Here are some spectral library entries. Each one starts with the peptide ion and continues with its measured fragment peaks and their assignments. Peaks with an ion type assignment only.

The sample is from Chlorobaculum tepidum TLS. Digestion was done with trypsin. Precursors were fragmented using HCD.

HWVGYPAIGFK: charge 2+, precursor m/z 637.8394
Peak: 242.149 / 16 <internal AIG>
Peak: 294.181 / 18 <y(2)>
Peak: 296.151 / 100 <a(2)>
Peak: 324.145 / 98 <b(2)>
Peak: 351.203 / 44 <y(3)>
Peak: 405.204 / 27 <b(3)-H2O>
Peak: 464.286 / 16 <y(4)>
Peak: 632.377 / 78 <y(6)>
Peak: 643.299 / 30 <b(5)>
Peak: 795.437 / 15 <y(7)>
Peak: 811.388 / 32 <b(7)>
Peak: 852.460 / 66 <y(8)>
Peak: 951.529 / 94 <y(9)>
Peak: 981.495 / 16 <b(9)>
Peak: 1137.610 / 49 <y(10)>
Est. probability: 0.99

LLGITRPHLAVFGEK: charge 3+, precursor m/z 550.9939
Peak: 199.180 / 45 <a(2)>
Peak: 227.175 / 13 <b(2)>
Peak: 284.196 / 4 <b(3)>
Peak: 333.177 / 10 <y(3)>
Peak: 480.245 / 18 <y(4)>
Peak: 579.316 / 4 <y(5)>
Peak: 627.853 / 9 <y(11)++>
Peak: 650.349 / 4 <y(6)>
Peak: 684.393 / 8 <y(12)++>
Peak: 703.898 / 4 <y(13)-H2O++>
Peak: 704.392 / 8 <y(13)-NH3++>
Peak: 712.904 / 100 <y(13)++>
Peak: 763.439 / 5 <y(7)>
Peak: 769.445 / 33 <y(14)++>
Peak: 997.544 / 8 <y(9)>
Est. probability: 0.99